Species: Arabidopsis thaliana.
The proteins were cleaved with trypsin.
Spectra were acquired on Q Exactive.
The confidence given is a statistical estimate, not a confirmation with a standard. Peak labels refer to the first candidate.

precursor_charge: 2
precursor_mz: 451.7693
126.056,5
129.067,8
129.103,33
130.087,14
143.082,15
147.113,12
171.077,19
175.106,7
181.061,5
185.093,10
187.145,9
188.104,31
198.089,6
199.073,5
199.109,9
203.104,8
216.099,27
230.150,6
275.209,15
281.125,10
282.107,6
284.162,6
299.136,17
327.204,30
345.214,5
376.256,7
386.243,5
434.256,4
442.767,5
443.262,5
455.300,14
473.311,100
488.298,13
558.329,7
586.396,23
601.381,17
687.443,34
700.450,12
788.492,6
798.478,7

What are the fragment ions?
147.113	y1 +K
275.209	y2 +K
376.256	y3 +T
473.311	y4 +P
586.396	y5 +I
687.443	y6 +T
788.492	y7 +T
216.099	b2 +NT
129.103	y1-H2O
130.087	y1-NH3
455.300	y4-H2O
198.089	b2-H2O
199.073	b2-NH3
299.136	b3-H2O
188.104	a2
442.767	precursor-H2O^2
443.262	precursor-NH3^2
185.093	int. TT-H2O
199.109	int. PT
203.104	int. TT
230.150	int. TK
327.204	int. PTK

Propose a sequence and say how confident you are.
NTTIPTKK [99%]

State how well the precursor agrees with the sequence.
m/z (calc) = 451.7689; error = +0.8 ppm.

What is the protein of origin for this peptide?
Heat shock 70 kDa protein 3 (HSP70-3, O65719), residues 423 to 430 (shared; other genes: 10).